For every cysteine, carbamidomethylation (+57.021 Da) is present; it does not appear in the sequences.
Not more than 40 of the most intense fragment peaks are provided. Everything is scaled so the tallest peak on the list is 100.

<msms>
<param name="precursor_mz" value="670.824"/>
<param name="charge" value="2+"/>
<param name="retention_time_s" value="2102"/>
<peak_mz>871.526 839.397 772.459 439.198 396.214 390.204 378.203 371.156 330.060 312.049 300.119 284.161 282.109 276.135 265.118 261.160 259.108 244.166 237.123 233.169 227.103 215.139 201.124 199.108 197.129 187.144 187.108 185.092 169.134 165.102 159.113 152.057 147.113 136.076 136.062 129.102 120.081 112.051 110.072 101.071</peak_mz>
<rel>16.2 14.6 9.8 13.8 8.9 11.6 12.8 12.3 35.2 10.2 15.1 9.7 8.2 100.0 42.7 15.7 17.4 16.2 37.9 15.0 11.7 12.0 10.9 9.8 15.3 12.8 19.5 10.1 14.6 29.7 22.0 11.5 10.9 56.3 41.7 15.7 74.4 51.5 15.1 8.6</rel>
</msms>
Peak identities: 120.08 imm(F); 129.10 y1-H2O; 147.11 y1; 244.17 y2; 300.12 b3-H2O; 371.16 b4-H2O; 839.40 y7
Match: DTTAIFMTDTPK [70%]
Measured neutral mass: 1339.633 Da

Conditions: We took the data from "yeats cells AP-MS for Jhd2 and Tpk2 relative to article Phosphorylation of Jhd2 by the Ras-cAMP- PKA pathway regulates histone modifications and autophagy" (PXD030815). The sample derives from Saccharomyces cerevisiae. The sample: material: affinity-purified protein complexes from cell lysate; medium: YPD rich medium; time: grown to OD600 1.0; extract: anti-FLAG or IgG bead affinity purification, on-bead trypsin digest. Digestion of the proteins employed trypsin. The instrument in this experiment was Q Exactive HF; ions were fragmented by HCD.